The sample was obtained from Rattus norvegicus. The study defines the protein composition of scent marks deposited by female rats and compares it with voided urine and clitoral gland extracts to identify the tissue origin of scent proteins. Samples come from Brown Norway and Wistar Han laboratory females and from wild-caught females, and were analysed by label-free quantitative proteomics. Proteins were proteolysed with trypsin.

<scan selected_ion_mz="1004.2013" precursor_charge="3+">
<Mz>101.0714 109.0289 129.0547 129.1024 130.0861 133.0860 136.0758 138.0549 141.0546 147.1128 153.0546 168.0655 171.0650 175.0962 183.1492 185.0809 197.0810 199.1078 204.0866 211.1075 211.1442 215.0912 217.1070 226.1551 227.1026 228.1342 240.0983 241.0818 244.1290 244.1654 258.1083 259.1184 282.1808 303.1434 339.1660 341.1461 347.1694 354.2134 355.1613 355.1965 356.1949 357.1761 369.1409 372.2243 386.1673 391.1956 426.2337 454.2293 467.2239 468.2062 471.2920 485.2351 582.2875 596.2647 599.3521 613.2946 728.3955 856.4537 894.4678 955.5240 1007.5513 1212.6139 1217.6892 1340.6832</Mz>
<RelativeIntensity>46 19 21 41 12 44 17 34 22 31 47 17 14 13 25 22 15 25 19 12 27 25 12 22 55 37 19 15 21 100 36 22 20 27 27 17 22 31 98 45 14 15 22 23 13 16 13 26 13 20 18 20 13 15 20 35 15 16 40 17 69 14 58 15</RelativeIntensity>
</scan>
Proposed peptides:
1) KGSPDQPLALPLPEQVQEQVQEQVQPK 0.99
Chemical formula: C132H216N36O44; Theoretical neutral mass: 3009.5771 Da; Explained intensity: 57%; From protein: Apolipoprotein A-IV (Apoa4, P02651); Precursor neutral mass: 3009.582 Da; Residues the ladder does not order: K1-D5, P7-A9, P11-L12, P13-V16, E18-Q19
Fragment ions:
imm. Q: 101.07
y1-H2O+: 129.10
y1-NH3+: 130.09
y1+: 147.11
y2-H2O+: 226.16
y2+: 244.17
int PLA: 282.18
int EQV-H2O: 339.17
int PDQ: 341.15
y3-H2O+: 354.21
int PEQ: 355.16
y3-NH3+: 355.20
int QVQ: 356.19
int EQV: 357.18
y3+: 372.22
int QEQ: 386.17
int DQPL: 454.23
b5-H2O+: 467.22
b5-NH3+: 468.21
y4+: 471.29
b5+: 485.24
int PEQVQ: 582.29
b6-NH3+: 596.26
y5+: 599.35
b6+: 613.29
y6+: 728.40
y7+: 856.45
b9+: 894.47
y8+: 955.52
b10+: 1007.55
y10+: 1212.61
b12+: 1217.69
y11+: 1340.68